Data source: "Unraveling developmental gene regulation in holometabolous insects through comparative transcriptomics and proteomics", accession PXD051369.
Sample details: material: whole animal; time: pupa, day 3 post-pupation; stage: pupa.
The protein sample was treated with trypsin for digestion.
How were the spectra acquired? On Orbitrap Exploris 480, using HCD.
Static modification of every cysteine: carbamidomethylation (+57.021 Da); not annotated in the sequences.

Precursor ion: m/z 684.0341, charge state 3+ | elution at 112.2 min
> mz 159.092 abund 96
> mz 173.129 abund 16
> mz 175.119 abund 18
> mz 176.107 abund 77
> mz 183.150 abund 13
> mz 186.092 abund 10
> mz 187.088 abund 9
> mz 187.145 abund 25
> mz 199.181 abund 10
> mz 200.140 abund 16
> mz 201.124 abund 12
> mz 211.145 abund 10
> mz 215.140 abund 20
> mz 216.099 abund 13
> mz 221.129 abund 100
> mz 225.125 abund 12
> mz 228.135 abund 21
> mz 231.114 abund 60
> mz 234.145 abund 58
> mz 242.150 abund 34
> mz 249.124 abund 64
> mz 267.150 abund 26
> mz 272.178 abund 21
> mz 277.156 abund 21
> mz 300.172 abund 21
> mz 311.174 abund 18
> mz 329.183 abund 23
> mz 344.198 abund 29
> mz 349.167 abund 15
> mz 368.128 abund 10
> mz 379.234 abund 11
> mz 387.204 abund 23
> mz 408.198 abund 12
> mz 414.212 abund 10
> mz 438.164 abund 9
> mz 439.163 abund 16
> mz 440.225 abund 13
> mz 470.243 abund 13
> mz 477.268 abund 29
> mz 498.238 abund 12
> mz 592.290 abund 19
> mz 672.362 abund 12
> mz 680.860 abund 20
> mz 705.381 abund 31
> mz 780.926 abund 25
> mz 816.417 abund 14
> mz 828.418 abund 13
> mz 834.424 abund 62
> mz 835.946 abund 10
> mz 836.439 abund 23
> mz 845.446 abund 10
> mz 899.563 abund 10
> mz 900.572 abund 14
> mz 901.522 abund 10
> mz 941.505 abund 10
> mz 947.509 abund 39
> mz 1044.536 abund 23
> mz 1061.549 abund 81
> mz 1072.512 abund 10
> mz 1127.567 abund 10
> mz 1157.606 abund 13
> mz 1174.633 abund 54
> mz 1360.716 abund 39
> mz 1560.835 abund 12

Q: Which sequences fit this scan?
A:
1. FTLQSLWLNIELDKDSK (0.99)

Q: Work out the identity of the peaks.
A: 221.129: a2, 159.092: W immonium, 1061.549: y9, 249.124: b2, 834.424: y7, 231.114: b2-H2O, 234.145: y2, 1174.633: y10, 1360.716: y11, 947.509: y8, 242.150: int(LQ), 705.381: y6, 344.198: b3-H2O, 477.268: y4, 187.145: int(TL-CO), 780.926: y13 2+, 329.183: int(LQS), 387.204: int(SLW), 836.439: y14-NH3 2+, 300.172: int(LW), 228.135: int(LN), 272.178: int(LW-CO), 680.860: y11 2+, 215.140: int(TL), 592.290: y5, 311.174: int(LQS-H2O), 173.129: int(SL-CO), 200.140: int(LN-CO), 816.417: y7-H2O, 216.099: int(QS), 1157.606: y10-NH3, 1560.835: y13, 201.124: int(SL), 835.946: y14-H2O 2+, 414.212: int(WLN)

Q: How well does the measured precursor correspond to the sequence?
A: The calculated m/z equals 684.0334; accordingly, the error equals +1.1 ppm.

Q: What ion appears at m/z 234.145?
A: That's y2 at m/z 234.145, in other words the last 2 residues (SK), charge 1+.

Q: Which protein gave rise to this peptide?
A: Peptidase S1 domain-containing protein (A0A8R1WIG0), residues 54 to 70.

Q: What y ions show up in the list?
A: y2, y4, y5, y6, y7, y8, y9, y10, y11 and y13.